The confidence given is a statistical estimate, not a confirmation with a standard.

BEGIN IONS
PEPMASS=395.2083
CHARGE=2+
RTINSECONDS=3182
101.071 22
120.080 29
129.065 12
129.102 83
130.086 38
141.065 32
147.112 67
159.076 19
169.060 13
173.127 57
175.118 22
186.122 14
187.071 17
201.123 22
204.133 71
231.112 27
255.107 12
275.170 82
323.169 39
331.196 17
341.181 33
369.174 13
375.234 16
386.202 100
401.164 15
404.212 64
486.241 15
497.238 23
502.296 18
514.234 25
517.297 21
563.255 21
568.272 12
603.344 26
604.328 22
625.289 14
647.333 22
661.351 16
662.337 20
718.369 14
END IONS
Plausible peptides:
- ADTANAVK - very strong
Modified residues: none; Calculated mass: 788.4028 Da; Error: -1.0 ppm; Explained intensity: 34%; Bond coverage: 4 of 7; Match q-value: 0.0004; From protein: Phosphomannomutase (rfbB, Q06951); Species: Vibrio cholerae; Neutral mass: 788.402 Da
Fragment annotation: 386.202 -> p-H2O++, 129.102 -> y1-H2O+, 147.112 -> y1+, 130.086 -> y1-NH3+, 603.344 -> y6+, 159.076 -> a2+, 502.296 -> y5+, 187.071 -> b2+, 718.369 -> y7+, 625.289 -> b7-H2O+, 169.060 -> b2-H2O+

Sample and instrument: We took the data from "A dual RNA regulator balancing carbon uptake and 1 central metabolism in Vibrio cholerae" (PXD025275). The biological source of the sample is Vibrio cholerae O1 biovar El Tor str. N16961. Recorded for this sample: material: cell lysate immunoprecipitate; genotype: wild type with SPA-tagged vcdP over-expression plasmid; treatment: anti-FLAG pull-down; medium: LB; time: mid-log phase. Protease used: trypsin. Instrument and fragmentation method: Q Exactive Plus, HCD.